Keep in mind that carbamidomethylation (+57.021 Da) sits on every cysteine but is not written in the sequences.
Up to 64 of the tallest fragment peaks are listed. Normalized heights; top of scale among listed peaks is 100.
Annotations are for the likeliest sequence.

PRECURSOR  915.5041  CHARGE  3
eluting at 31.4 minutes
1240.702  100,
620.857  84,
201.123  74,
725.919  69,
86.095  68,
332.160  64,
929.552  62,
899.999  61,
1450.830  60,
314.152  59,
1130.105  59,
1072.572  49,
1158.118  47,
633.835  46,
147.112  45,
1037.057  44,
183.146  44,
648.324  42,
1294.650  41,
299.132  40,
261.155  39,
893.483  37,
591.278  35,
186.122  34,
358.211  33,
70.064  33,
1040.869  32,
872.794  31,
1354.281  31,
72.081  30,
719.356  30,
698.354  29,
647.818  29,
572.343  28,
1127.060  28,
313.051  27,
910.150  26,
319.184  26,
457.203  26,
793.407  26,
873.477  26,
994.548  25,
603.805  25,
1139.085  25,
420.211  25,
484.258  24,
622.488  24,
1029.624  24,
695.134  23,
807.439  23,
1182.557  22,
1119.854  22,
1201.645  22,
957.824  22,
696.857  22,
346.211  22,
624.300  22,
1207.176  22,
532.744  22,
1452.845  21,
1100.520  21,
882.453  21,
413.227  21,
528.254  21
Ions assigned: 147.11 y1 +K; 572.34 y5; 1037.06 y19++; 1072.57 y20++ +A; 1207.18 y23++ +VGI; 332.16 b3 +MVT; 314.15 b3-H2O; 413.23 b4-H2O; 70.06 immonium P; 72.08 immonium V; 86.10 immonium L/I
Interpretation: MVTVGIASTSPVLPLPDVM(+15.99)LLARPTK with a sodium ion in place of a proton (+21.982 Da) (unlocalised)
Conf.: 20%
Other contenders: MVTVGIASTSP(+15.99)VLPLPDVMLLARPTK, carrying a sodium ion in place of a proton (+21.982 Da) at an undetermined site (5%); MVTVGIASTSPVLP(+15.99)LPDVMLLARPTK, carrying a sodium ion in place of a proton (+21.982 Da) at an undetermined site (5%); MVTVGIASTSPVLPLP(+15.99)DVMLLARPTK plus a sodium ion in place of a proton (+21.982 Da), site not determined (5%)
Localization is not certain.

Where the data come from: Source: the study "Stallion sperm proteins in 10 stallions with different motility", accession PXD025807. The material is from Equus caballus. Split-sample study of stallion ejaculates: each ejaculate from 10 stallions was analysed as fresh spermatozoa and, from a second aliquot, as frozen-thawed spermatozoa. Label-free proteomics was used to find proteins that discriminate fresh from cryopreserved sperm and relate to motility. Conditions of this sample: material: spermatozoa; method: reversed-phase UHPLC, positive ESI, Q-TOF, auto MS/MS, label-free. Digestion: trypsin. For these spectra the fragmentation method was CID.